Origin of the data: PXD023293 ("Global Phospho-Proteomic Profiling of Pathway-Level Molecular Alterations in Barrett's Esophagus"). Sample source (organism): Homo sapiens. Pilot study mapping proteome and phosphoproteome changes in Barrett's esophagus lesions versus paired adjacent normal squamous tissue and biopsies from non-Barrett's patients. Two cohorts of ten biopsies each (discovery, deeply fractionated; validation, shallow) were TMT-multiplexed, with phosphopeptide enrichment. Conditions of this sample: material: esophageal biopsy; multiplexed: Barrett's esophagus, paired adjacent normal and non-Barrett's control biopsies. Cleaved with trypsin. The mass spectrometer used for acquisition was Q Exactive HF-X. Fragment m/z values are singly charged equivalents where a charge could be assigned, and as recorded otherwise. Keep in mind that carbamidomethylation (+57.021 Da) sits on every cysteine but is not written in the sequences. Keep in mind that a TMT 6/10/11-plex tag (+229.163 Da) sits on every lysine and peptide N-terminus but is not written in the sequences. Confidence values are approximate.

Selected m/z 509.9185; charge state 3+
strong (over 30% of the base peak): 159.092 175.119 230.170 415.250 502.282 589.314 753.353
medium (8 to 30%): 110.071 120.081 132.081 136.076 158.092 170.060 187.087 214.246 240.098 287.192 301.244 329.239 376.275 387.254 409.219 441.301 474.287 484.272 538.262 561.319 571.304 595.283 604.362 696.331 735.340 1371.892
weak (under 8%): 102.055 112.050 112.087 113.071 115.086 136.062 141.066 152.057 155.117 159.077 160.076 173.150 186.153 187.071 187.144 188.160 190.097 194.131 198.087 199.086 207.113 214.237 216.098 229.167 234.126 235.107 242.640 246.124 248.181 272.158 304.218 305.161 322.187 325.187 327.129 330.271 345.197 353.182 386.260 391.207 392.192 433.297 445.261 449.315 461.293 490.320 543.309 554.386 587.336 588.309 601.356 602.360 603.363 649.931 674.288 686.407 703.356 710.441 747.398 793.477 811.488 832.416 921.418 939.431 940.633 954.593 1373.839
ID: GQSSWGTGESFR 0.99
Modifications: only the fixed ones
Formula: C63[13C]4H99N18[15N]O22
Theoretical neutral mass: 1526.7317 Da
Intensity explained: 66%
Bond coverage: 11 of 11
From protein: Lamin-B2 (LMNB2, Q03252)
Residues whose order the peaks leave open: none
Identified fragments:
mz,ion
102.055,Imm-E
112.087,Imm-R-NH3
120.081,Imm-F
141.066,int GT-H2O
158.092,y1-NH3
159.077,int GT
159.092,Imm-W
175.119,y1
187.071,int GE
198.087,int QS-H2O
207.113,int SF-CO
216.098,int QS
230.170,intact tag
235.107,int SF
287.192,b1
305.161,y2-NH3
322.187,y2
387.254,a2
391.207,y3-H2O
392.192,y3-NH3
409.219,y3
415.250,b2
474.287,a3
484.272,b3-H2O
502.282,b3
538.262,y4
561.319,a4
571.304,b4-H2O
589.314,b4
595.283,y5
696.331,y6
735.340,y7-H2O
753.353,y7
832.416,b6
921.418,y8-H2O
939.431,y8